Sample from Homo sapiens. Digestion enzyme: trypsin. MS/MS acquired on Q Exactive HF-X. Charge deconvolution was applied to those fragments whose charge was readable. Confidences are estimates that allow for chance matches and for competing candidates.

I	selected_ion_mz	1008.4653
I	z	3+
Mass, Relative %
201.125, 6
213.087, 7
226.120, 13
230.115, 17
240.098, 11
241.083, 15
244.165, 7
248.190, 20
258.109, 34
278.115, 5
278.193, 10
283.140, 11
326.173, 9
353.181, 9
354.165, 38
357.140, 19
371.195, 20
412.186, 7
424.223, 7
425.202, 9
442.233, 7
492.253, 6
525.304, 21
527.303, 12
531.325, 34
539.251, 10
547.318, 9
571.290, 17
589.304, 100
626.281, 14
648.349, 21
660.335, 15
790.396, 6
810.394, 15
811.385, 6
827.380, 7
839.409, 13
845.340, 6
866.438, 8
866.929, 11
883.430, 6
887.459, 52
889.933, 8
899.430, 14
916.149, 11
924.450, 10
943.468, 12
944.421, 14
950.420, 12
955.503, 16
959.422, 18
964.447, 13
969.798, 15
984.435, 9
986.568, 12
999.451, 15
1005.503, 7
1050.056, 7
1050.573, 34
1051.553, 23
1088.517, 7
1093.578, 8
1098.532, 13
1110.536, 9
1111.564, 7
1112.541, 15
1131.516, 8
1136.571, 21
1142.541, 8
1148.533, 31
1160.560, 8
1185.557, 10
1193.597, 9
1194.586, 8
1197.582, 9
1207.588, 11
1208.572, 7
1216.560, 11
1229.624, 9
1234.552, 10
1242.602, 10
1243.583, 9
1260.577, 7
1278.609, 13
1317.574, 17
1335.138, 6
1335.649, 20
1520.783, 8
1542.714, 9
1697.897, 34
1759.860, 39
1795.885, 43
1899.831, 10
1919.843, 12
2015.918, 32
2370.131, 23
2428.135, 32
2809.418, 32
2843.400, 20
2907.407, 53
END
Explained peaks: 492.253 (y4), 589.304 (y5 +P), 660.335 (y6 +A), 1148.533 (y10), 1234.552 (y22(2+)), 258.109 (b2 +QE), 371.195 (b3 +L), 442.233 (b4 +A), 525.304 (y5-64), 571.290 (y5-18), 1050.573 (y10-98), 1131.516 (y10-17), 1795.885 (y16-98), 1005.503 (y18-98(2+)), 1098.532 (y20-98(2+)), 2370.131 (y22-98), 1185.557 (y22-98(2+)), 1242.602 (y23-98(2+)), 240.098 (b2-18), 241.083 (b2-17), 353.181 (b3-18), 354.165 (b3-17), 424.223 (b4-18), 425.202 (b4-17), 539.251 (b5-17), 626.281 (b6-17), 999.451 (b10-18), 1112.541 (b11-18), 230.115 (a2), 326.173 (LPD internal)
Peptide candidates:
1. QELANSSDATLPDRPLS(ph)PPLT(ph)APPTM(ox)K (confidence 90%)
Modified residues: phosphorylation on S17, phosphorylation on T21 and oxidation on M26; Taxon: Homo sapiens; Stretches of unproven order: Q1-E2, S6-S17, P18-T21, P24-K27